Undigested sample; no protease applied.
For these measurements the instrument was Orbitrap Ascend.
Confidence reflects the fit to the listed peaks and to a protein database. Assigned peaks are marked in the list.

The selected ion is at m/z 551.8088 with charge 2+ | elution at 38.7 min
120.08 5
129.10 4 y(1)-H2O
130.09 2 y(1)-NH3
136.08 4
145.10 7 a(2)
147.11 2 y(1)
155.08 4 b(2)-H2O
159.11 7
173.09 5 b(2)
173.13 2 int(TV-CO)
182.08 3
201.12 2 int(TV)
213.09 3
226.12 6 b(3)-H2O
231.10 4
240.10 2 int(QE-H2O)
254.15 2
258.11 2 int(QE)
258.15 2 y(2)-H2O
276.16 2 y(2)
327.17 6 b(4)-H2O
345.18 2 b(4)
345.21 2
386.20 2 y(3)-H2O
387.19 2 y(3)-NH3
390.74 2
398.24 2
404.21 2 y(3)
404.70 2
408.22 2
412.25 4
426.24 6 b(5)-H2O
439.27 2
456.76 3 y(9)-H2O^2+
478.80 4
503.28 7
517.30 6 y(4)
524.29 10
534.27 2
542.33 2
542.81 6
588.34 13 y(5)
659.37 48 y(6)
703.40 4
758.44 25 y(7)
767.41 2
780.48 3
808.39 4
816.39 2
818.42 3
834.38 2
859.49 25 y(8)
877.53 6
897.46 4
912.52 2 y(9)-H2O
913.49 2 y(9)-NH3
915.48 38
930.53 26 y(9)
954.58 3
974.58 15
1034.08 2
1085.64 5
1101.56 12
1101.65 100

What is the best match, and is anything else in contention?
ATATVAALQEK
How sure: 99%

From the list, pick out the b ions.
b2 and b4.

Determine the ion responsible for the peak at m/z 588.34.
The ion y(5) accounts for m/z 588.34: the last 5 residues (ALQEK), charge 1+.

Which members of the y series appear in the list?
y1, y2, y3, y4, y5, y6, y7, y8 and y9.